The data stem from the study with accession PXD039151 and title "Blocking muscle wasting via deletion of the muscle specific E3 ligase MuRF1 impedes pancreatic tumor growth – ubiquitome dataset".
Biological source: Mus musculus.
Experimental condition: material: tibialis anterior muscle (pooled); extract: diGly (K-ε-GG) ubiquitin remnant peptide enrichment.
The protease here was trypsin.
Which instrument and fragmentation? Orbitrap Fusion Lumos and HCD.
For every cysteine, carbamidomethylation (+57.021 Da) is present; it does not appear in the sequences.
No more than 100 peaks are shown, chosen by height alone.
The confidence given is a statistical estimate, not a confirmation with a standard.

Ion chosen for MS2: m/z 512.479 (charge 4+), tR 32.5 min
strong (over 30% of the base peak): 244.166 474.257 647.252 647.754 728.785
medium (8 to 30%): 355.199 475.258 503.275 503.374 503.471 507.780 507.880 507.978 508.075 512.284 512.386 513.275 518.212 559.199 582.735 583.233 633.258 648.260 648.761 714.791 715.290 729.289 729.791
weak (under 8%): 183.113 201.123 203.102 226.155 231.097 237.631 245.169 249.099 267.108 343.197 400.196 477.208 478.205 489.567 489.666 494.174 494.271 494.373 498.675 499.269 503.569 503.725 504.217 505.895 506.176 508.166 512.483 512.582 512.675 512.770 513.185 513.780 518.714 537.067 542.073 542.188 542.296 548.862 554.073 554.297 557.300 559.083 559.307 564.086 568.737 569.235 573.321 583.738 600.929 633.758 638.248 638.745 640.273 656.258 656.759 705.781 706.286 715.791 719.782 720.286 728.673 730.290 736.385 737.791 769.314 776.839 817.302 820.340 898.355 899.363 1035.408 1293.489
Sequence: EVEHYEEHEEYVTEPK - very likely
PTMs: none; Calculated mass: 2045.8854 Da; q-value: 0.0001; Organism: Mus musculus; Neutral mass: 2045.887 Da; Order not shown by the fragments: E1-H4, Y5-E10, T13-E14, P15-K16
Peak assignments:
  244.166 y2
  474.257 y4
  237.631 y4++
  573.321 y5
  736.385 y6
  776.839 y12++
  656.258 b10++
  737.791 b11++
  226.155 y2-H2O
  355.199 y3-H2O
  477.208 b4-H2O
  640.273 b5-H2O
  769.314 b6-H2O
  898.355 b7-H2O
  1035.408 b8-H2O
  518.212 b8-H2O++
  582.735 b9-H2O++
  1293.489 b10-H2O
  647.252 b10-H2O++
  728.785 b11-H2O++
  201.123 a2
  507.978 precursor-H2O++++
  203.102 internal TE-CO
  231.097 internal TE
  249.099 internal EH-H2O
  267.108 internal EH
  245.169 y2 isotope
  475.258 y4 isotope
  518.714 b8-H2O++ isotope
  583.233 b9-H2O++ isotope
  583.738 b9-H2O++ 2nd isotope
  647.754 b10-H2O++ isotope
  648.260 b10-H2O++ 2nd isotope
  648.761 b10-H2O++ 3rd isotope
  656.759 b10++ isotope
  729.289 b11-H2O++ isotope
  729.791 b11-H2O++ 2nd isotope
  730.290 b11-H2O++ 3rd isotope
  899.363 b7-H2O isotope